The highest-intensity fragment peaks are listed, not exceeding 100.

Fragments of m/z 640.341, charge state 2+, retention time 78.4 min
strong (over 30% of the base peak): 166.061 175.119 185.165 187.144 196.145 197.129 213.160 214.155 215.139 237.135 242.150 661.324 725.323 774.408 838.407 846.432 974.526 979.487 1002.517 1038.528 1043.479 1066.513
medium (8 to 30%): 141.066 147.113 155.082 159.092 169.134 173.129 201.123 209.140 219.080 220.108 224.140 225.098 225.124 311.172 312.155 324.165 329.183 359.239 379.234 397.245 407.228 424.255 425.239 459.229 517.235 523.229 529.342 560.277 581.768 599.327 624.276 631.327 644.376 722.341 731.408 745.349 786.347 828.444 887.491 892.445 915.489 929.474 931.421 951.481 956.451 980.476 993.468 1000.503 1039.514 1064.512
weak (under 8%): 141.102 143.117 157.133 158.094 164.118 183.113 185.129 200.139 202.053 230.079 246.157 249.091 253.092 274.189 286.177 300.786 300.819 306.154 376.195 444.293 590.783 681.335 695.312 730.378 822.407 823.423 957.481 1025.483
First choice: QLSLLTTM(+15.99)SNR (confidence 0.99)
Monoisotopic mass: 1278.6602 Da
Assigned peaks:
158.09 y1-NH3
175.12 y1
214.16 a2
224.14 b2-H2O
225.12 b2-NH3
242.15 b2
311.17 b3-H2O
312.16 b3-NH3
329.18 b3
376.20 y3
424.26 b4-H2O
425.24 b4-NH3
459.23 y4-CH4SO
523.23 y4
560.28 y5-CH4SO
624.28 y5
631.33 precursor-H2O^2
661.32 y6-CH4SO
725.32 y6
774.41 y7-CH4SO
838.41 y7
887.49 y8-CH4SO
951.48 y8
974.53 y9-CH4SO
1038.53 y9

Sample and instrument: The sample was sourced from Rattus norvegicus. Experimental condition: strain: Sprague-Dawley; material: liver; treatment: none (standard diet alone); dose: 0 mg/kg body weight; medium: standard diet; time: 12 weeks. Proteolytic enzyme: trypsin. MS instrument: Q Exactive | fragmentation: HCD.